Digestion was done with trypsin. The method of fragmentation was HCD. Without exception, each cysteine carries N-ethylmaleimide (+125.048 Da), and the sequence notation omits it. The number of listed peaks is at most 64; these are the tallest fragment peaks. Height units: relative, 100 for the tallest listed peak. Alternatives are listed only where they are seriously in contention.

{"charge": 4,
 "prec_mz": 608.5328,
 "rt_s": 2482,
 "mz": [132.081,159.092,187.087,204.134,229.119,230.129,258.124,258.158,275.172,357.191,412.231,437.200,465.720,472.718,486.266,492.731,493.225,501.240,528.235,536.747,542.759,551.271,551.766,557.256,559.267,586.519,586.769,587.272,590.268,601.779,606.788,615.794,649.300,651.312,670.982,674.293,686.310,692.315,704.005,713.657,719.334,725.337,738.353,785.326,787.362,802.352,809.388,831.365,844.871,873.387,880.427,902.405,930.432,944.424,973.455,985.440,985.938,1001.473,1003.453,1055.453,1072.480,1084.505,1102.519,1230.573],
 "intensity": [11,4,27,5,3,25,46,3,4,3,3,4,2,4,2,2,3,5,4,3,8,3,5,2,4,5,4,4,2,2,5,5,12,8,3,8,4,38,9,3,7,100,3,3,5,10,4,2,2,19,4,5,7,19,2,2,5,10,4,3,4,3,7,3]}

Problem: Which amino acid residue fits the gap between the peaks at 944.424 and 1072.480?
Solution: The difference is 128.056, which corresponds to glutamine (Q), residue mass 128.059.

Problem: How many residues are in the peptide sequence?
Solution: Peptide length = 22 residues.

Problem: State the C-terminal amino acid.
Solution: It is lysine (K).

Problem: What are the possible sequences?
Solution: {"AWVETRPMSEATQAAQDM[Oxidation]HAGK": "99%"}

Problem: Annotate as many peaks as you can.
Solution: 204.134 = y2, 275.172 = y3, 412.231 = y4, 559.267 = y5, 674.293 = y6, 802.352 = y7, 873.387 = y8, 437.200 = y8 2+, 944.424 = y9, 472.718 = y9 2+, 1072.480 = y10, 536.747 = y10 2+, 844.871 = y16 2+, 973.455 = y18 2+, 649.300 = y18 3+, 692.315 = y19 3+, 725.337 = y20 3+, 787.362 = y21 3+, 258.124 = b2, 357.191 = b3, 738.353 = y7-CH4SO, 785.326 = y7-NH3, 809.388 = y8-CH4SO, 880.427 = y9-CH4SO, 1055.453 = y10-NH3, 528.235 = y10-NH3 2+, 230.129 = a2, 229.119 = VE internal, 258.158 = TR internal, 486.266 = VETR internal, 159.092 = W immonium